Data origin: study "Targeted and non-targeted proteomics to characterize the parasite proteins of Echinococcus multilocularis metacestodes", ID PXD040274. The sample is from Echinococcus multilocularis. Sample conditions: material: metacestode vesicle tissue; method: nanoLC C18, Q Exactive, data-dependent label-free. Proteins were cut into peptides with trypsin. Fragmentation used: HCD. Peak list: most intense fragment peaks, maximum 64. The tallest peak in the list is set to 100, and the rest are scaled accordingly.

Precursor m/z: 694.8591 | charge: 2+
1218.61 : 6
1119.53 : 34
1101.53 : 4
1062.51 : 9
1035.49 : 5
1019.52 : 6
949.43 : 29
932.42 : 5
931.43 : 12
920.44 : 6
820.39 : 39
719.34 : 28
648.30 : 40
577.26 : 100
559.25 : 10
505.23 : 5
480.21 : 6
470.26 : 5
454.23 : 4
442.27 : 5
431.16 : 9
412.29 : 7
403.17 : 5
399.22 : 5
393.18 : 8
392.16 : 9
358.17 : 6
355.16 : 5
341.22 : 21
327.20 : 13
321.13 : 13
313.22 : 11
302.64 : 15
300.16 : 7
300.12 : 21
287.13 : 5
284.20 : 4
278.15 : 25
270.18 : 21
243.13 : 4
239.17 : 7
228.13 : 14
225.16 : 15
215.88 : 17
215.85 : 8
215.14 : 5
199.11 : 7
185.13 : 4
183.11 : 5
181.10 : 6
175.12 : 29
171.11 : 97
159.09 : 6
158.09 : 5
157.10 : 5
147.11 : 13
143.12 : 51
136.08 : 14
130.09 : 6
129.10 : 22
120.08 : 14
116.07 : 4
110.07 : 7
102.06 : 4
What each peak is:
147.11: y1 +K
278.15: y2 +M
393.18: y3 +D
480.21: y4 +S
577.26: y5 +P
648.30: y6 +A
719.34: y7 +A
820.39: y8 +T
949.43: y9 +E
1062.51: y10 +L
1119.53: y11 +G
1218.61: y12 +V
171.11: b2 +VA
270.18: b3 +V
327.20: b4 +G
129.10: y1-H2O
130.09: y1-NH3
559.25: y5-H2O
931.43: y9-H2O
1101.53: y11-H2O
143.12: a2
157.10: int(VG)
215.14: int(LE-CO)
228.13: int(AVG)
243.13: int(LE)
300.12: int(PSD)
300.16: int(GLE)
341.22: int(AVGL)
399.22: int(VGLE)
431.16: int(PSDM)
102.06: E immonium
Possible identities:
#1 VAVGLETAAPSDMK 0.99
Mods: none; Intensity explained: 71%; Cleavages seen: 12 of 13; Source protein: Sorting and assembly machinery component 50 (EmuJ_000320200, A0A068Y267); Organism: Echinococcus multilocularis; Neutral mass: 1387.704 Da; Order taken from the database: V1-A2